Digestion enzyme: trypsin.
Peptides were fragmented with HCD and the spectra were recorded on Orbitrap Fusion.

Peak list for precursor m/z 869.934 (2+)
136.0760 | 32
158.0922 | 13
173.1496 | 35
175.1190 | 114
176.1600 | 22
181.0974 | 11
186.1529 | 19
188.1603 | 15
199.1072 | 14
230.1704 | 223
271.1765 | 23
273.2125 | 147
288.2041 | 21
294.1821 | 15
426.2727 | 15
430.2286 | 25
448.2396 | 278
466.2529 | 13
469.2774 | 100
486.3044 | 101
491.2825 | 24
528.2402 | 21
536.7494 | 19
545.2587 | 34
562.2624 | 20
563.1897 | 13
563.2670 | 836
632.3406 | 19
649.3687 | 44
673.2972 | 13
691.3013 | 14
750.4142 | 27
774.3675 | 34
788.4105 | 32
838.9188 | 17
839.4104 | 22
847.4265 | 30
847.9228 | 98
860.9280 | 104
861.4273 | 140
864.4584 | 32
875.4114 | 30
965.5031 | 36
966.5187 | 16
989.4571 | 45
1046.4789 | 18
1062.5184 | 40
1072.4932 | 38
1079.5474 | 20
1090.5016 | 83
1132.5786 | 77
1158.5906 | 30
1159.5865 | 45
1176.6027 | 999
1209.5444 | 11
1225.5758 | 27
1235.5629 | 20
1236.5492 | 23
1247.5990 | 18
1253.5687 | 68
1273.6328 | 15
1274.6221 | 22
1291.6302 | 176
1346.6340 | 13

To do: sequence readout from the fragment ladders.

A neutral mass of 1737.853 Da follows from the precursor at m/z 869.934 with charge 2+.

y series, C-terminal residue first, counted from water plus a proton (19.018):
y1 175.1190: +156.1012 = R
y2 288.2041: +113.0851 = L/I
y4 486.3044: +198.1003 = perhaps P + T (order unknown)
y5 649.3687: +163.0643 = Y
y6 750.4142: +101.0455 = T
y7 864.4584: +114.0442 = N
y8 965.5031: +101.0447 = T
y9 1079.5474: +114.0443 = N
y10 1176.6027: +97.0553 = P
y11 1291.6302: +115.0275 = D
Gap from the last y ion to MH+: 447.23 = perhaps A + M(+15.99), or M + S, after taking off the terminal +229.16 (order unknown)

b series, reading in from the N-terminus, initial value a proton (1.007):
b ion 448.2396: +447.2323 = perhaps A + M(+15.99), or M + S, after taking off the terminal +229.16 (order unknown)
b ion 563.2670: +115.0274 = D
b ion 774.3675: +211.1005 = perhaps N + P (order unknown)
b ion 875.4114: +101.0439 = T
b ion 989.4571: +114.0457 = N
b ion 1090.5016: +101.0445 = T
b ion 1253.5687: +163.0671 = Y

Result: [447.2323 Da]DPNTNTY[198.1003 Da]LR, incomplete where a mass is shown. L = Leu or Ile.

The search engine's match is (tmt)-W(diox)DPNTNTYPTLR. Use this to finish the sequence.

447.2323: (tmt)-W(diox), 447.232 by calculation
198.1003: PT, 198.100 by calculation
The peptide's calculated mass is 1737.853 Da.

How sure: 90%
Assignments: imm(Y) at 136.0760, y1-NH3 at 158.0922, y1 at 175.1190, int. PT-H2O at 181.0974, int. PT at 199.1072, cleaved tag at 230.1704, y2-NH3 at 271.1765, y2 at 288.2041, b1 at 448.2396, y4-NH3 at 469.2774, y4 at 486.3044, int. PNTNT at 528.2402, b2-H2O at 545.2587, b2 at 563.2670, y5-NH3 at 632.3406, y5 at 649.3687, int. PNTNTY at 691.3013, y6 at 750.4142, b4 at 774.3675, y7-NH3 at 847.4265, precursor-H2O^2 at 860.9280, precursor-NH3^2 at 861.4273, y7 at 864.4584, b5 at 875.4114, y8 at 965.5031, b6 at 989.4571, y9-NH3 at 1062.5184, b7-H2O at 1072.4932, y9 at 1079.5474, b7 at 1090.5016, y10-H2O at 1158.5906, y10-NH3 at 1159.5865, y10 at 1176.6027, a8 at 1225.5758, b8-H2O at 1235.5629, b8-NH3 at 1236.5492, b8 at 1253.5687, y11 at 1291.6302